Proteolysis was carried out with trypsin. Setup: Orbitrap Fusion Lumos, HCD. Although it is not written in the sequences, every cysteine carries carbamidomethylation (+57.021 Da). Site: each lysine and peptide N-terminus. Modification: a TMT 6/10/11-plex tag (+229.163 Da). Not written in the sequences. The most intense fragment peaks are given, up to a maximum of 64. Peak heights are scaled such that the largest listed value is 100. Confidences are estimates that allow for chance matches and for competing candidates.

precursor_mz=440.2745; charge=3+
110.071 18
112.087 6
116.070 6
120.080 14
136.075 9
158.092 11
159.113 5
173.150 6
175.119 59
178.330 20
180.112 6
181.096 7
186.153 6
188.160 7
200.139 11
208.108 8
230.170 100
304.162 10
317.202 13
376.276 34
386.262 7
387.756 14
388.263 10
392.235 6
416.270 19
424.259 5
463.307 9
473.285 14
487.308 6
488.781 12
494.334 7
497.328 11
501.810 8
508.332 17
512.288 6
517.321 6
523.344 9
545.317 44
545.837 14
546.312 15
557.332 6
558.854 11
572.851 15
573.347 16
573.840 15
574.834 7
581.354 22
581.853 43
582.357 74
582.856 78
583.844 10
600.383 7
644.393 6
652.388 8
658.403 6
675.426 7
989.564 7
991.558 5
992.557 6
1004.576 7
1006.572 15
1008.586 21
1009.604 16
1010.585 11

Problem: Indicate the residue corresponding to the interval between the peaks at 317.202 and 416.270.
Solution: Gap of 99.068 observed, consistent with residue mass 99.068 for valine (V).

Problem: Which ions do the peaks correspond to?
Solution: 112.087 is immonium R-NH3, 158.092 is y1-NH3, 175.119 is y1, 230.170 is tag ion, 304.162 is y2, 317.202 is b1, 387.756 is y4^2, 416.270 is b2, 501.810 is y6^2, 508.332 is b5^2, 517.321 is a3, 545.317 is b3, 572.851 is b6^2, 573.347 is b6^2 isotope, 644.393 is y3-NH3, 658.403 is b4

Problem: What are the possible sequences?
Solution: SVELKER (0.99)